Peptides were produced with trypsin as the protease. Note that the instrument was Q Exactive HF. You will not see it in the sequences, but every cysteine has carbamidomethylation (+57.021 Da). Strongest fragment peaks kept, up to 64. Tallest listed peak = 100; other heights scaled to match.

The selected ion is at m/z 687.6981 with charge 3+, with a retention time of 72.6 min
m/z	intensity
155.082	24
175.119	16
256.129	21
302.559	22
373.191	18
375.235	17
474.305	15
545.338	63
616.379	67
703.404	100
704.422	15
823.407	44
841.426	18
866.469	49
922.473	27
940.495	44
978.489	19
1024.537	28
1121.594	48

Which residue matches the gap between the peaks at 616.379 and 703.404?
Between the peaks lies a gap of 87.025, matching serine (S), for which the residue mass is 87.032.

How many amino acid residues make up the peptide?
20 residues.

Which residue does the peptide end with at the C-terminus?
Arginine, R.

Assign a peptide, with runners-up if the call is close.
VSAPHTFTVPGTYSAAVTVR, 99%

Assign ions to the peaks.
703.404 y7; 616.379 y6; 545.338 y5; 866.469 y8; 1121.594 y11; 823.407 b8-H2O; 940.495 b9; 1024.537 y10; 922.473 b9-H2O; 155.082 int(PG); 256.129 int(SAP); 841.426 b8; 375.235 y3; 175.119 y1; 474.305 y4

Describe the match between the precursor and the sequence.
The theoretical value, m/z 687.6970, yields a relative error of +1.6 ppm.

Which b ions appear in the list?
b8 and b9.

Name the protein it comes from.
GH92 family glycosyl hydrolase (PWF71_00085, A0AAJ6ANF5, Microbacterium maritypicum), residues 1354 to 1373 (other genes whose proteins hold it: 1).